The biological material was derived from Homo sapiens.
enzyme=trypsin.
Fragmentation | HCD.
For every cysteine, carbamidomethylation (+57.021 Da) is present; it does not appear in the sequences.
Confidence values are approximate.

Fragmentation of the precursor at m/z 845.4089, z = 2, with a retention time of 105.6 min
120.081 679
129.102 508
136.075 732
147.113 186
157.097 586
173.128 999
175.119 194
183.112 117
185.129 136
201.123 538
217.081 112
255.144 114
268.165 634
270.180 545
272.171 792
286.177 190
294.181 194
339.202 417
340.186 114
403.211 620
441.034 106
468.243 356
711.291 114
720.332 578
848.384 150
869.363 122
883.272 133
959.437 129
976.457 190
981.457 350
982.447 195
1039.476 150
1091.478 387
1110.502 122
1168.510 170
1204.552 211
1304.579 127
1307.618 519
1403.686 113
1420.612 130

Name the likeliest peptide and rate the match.
[+43.0058]-LLSELDQQSTEMPR
Reliability: almost certain, 99%
Also possible: none in contention

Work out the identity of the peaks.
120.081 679 n/a
129.102 508 a1
136.075 732 n/a
147.113 186 n/a
157.097 586 b1
173.128 999 int(LS-CO)
175.119 194 y1
183.112 117 int(LS-H2O)
185.129 136 n/a
201.123 538 int(LS)
217.081 112 int(SE)
255.144 114 y2-NH3
268.165 634 n/a
270.180 545 b2
272.171 792 y2
286.177 190 n/a
294.181 194 n/a
339.202 417 b3-H2O
340.186 114 n/a
403.211 620 y3
441.034 106 n/a
468.243 356 b4-H2O
711.291 114 n/a
720.332 578 y6
848.384 150 y7
869.363 122 n/a
883.272 133 n/a
959.437 129 n/a
976.457 190 y8
981.457 350 n/a
982.447 195 n/a
1039.476 150 n/a
1091.478 387 y9
1110.502 122 n/a
1168.510 170 n/a
1204.552 211 y10
1304.579 127 n/a
1307.618 519 n/a
1403.686 113 n/a
1420.612 130 n/a

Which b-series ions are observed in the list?
b1 and b2.

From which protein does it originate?
Double-stranded RNA-binding protein Staufen homolog 1 (STAU1, O95793), residues 552 to 565.

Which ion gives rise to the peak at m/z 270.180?
Ion: b2. m/z: 270.180. Corresponds to the first 2 residues (LL), charge 1+.